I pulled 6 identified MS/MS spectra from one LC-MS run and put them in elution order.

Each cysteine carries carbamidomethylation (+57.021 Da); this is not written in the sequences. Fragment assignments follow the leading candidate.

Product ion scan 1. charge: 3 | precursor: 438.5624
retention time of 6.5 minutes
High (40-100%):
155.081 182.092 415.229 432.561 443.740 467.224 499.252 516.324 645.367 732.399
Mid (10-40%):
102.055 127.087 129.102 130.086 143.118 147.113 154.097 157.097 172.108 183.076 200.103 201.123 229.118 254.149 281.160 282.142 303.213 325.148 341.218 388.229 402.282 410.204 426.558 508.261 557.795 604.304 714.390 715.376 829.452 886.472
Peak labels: 102.055 imm. E; 127.087 internal-GP-CO; 129.102 y_1-H2O; 130.086 y_1-NH3; 147.113 y_1; 155.081 internal-GP; 172.108 a_2; 182.092 b_2-H2O; 183.076 b_2-NH3; 200.103 b_2; 201.123 internal-VE-CO; 229.118 internal-VE; 281.160 b_3-H2O; 282.142 b_3-NH3; 303.213 y_2; 402.282 y_3; 410.204 b_4-H2O; 415.229 y_7(2+); 432.561 precursor-H2O(3+); 443.740 y_8(2+); 467.224 b_5-H2O; 499.252 y_9-H2O(2+); 508.261 y_9(2+); 516.324 y_4; 557.795 y_10(2+); 645.367 y_5; 714.390 y_6-H2O; 715.376 y_6-NH3; 732.399 y_6; 829.452 y_7; 886.472 y_8
Ranked matches:
- QAVEGPSENVRK, 0.90

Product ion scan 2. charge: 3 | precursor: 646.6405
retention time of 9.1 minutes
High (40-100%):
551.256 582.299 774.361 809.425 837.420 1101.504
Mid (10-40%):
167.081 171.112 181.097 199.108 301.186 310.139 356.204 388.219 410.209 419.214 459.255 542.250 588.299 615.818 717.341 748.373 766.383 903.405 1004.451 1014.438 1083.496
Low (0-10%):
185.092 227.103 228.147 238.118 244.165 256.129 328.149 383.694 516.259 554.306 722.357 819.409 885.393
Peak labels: 167.081 internal-PS-H2O; 171.112 internal-PT-CO; 181.097 internal-PT-H2O; 185.092 internal-PS; 199.108 internal-PT; 227.103 internal-PE; 228.147 b_2; 238.118 internal-PSA-H2O; 244.165 y_2; 256.129 internal-PSA; 301.186 y_3; 310.139 internal-PTE-H2O; 328.149 internal-PTE; 356.204 b_3; 383.694 b_7(2+); 388.219 y_4; 410.209 b_8-H2O(2+); 419.214 b_8(2+); 459.255 y_5; 542.250 y_11-H2O(2+); 551.256 y_11(2+); 554.306 a_5; 582.299 b_5; 588.299 y_6; 717.341 y_7; 748.373 b_7-H2O; 766.383 b_7; 774.361 y_8; 809.425 a_8; 819.409 b_8-H2O; 837.420 b_8; 885.393 y_9-H2O; 903.405 y_9; 1004.451 y_10; 1083.496 y_11-H2O; 1101.504 y_11
Ranked matches:
- ARQPEPSAPTEGEEASGPK, 0.90

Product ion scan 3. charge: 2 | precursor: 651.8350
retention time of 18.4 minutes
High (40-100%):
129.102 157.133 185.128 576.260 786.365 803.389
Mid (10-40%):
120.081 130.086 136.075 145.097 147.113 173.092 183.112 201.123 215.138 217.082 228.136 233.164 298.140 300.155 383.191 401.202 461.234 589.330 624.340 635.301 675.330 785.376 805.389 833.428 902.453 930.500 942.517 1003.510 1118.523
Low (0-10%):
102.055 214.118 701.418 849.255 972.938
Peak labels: 102.055 imm. E; 129.102 y_1-H2O; 130.086 y_1-NH3; 147.113 y_1; 157.133 a_2; 183.112 internal-TV-H2O; 185.128 b_2; 201.123 internal-TV; 217.082 internal-DT; 228.136 internal-VQ; 300.155 b_3; 383.191 b_4-H2O; 401.202 b_4; 461.234 y_4; 576.260 y_5; 675.330 y_6; 785.376 y_7-H2O; 786.365 y_7-NH3; 803.389 y_7; 902.453 y_8; 1003.510 y_9; 1118.523 y_10
Ranked matches:
- AIDTVQVN[+0.9840]GQEK, 0.90

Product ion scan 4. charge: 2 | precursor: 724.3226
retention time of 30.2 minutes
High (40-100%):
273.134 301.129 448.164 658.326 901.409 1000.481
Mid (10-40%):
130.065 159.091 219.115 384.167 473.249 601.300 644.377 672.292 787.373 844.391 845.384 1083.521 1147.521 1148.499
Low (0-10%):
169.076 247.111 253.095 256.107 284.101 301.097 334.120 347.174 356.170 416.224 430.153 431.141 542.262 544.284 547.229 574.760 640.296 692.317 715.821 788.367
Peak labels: 159.091 imm. W; 219.115 internal-M[+15.9949]V-CO; 247.111 internal-M[+15.9949]V; 273.134 a_2; 284.101 b_2-NH3; 301.129 b_2; 334.120 internal-WM[+15.9949]; 384.167 b_3-CH4SO; 416.224 y_4; 430.153 b_3-H2O; 431.141 b_3-NH3; 448.164 b_3; 473.249 y_5; 544.284 y_6; 547.229 b_4; 601.300 y_7; 658.326 y_8; 787.373 y_9; 844.391 y_10; 901.409 y_11; 1000.481 y_12; 1083.521 y_13-CH4SO; 1147.521 y_13
Ranked matches:
- NWM[+15.9949]VGGEGGAGGRSP, 0.99

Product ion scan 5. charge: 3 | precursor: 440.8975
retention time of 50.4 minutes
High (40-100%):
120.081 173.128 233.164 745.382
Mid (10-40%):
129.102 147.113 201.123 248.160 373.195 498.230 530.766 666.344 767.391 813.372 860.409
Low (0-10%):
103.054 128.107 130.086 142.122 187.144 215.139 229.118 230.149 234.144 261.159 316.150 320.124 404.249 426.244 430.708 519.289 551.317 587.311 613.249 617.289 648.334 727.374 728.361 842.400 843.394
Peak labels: 120.081 imm. F; 129.102 y_1-H2O; 130.086 y_1-NH3; 147.113 y_1; 173.128 internal-IS-CO; 201.123 internal-IS; 229.118 internal-ID; 230.149 y_2-H2O; 233.164 a_2; 248.160 y_2; 261.159 b_2; 316.150 internal-SID; 373.195 y_6(2+); 430.708 y_7(2+); 498.230 internal-DPER; 519.289 y_4; 530.766 y_9(2+); 587.311 y_10(2+); 648.334 y_5; 727.374 y_6-H2O; 728.361 y_6-NH3; 745.382 y_6; 842.400 y_7-H2O; 860.409 y_7
Ranked matches:
- FISIDPERDTK, 0.99

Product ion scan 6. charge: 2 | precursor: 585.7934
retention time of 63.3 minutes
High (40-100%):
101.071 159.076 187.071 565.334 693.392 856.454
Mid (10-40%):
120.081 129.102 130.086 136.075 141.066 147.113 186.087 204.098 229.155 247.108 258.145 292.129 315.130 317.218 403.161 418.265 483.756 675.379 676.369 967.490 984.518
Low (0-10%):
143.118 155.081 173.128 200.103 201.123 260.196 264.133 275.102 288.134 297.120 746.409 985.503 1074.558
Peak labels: 101.071 imm. Q; 120.081 imm. F; 129.102 y_1-H2O; 130.086 y_1-NH3; 136.075 imm. Y; 147.113 y_1; 159.076 a_2; 187.071 b_2; 200.103 internal-AQ; 260.196 y_2; 264.133 internal-QY-CO; 292.129 internal-QY; 297.120 b_3-H2O; 315.130 b_3; 317.218 y_3; 418.265 y_4; 483.756 y_8-H2O(2+); 565.334 y_5; 675.379 y_6-H2O; 676.369 y_6-NH3; 693.392 y_6; 856.454 y_7; 967.490 y_8-NH3; 984.518 y_8
Ranked matches:
- DAQYQFTGIK, 0.99

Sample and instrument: The biological source of the sample is Homo sapiens. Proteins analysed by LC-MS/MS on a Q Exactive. Conditions of this sample: method: Q Exactive, LC-MS/MS. Ions fragmented via HCD.